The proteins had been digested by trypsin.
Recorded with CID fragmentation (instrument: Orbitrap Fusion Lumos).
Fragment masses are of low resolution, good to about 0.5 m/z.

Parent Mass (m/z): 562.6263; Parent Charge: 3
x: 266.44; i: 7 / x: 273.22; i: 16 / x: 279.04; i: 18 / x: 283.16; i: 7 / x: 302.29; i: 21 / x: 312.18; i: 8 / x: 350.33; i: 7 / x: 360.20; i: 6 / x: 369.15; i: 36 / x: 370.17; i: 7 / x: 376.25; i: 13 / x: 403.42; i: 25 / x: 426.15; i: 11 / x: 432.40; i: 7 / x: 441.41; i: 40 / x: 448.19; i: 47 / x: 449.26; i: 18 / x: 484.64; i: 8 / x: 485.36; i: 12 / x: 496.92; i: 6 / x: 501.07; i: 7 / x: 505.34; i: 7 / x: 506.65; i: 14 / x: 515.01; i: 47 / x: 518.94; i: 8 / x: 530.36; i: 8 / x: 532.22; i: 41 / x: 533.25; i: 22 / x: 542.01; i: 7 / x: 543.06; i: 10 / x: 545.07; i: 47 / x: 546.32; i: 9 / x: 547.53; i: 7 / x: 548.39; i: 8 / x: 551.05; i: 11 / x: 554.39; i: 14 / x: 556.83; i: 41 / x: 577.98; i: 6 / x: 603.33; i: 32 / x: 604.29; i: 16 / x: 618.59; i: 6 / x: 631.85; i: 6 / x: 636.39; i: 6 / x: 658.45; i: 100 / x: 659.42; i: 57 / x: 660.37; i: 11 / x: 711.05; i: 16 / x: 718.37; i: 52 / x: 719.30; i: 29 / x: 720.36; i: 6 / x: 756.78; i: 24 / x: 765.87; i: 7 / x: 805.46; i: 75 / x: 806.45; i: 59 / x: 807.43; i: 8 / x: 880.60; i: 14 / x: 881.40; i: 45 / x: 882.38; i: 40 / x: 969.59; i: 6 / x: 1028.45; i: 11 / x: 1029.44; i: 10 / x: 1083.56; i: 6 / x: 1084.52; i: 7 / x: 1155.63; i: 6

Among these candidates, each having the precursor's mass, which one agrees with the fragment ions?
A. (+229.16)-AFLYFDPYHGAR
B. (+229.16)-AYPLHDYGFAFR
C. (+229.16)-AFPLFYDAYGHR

The answer is (+229.16)-AFPLFYDAYGHR, option C.

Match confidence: confident, 99%
Peak annotations:
a1 273.22
y5 2+ 302.29
y2 312.18
y3 369.15
y3 iso1 370.17
b5 2+ 403.42
y7 2+ 441.41
b2 448.19
b2 iso1 449.26
y8 2+ 515.01
y4 532.22
parent-H2O 3+ 556.83
b8 2+ 577.98
y5 603.33
y5 iso1 604.29
b4 658.45
y6 718.37
y6 iso1 719.30
b11 2+ 756.78
b5 805.46
y7 881.40
y8 1028.45
b7 1083.56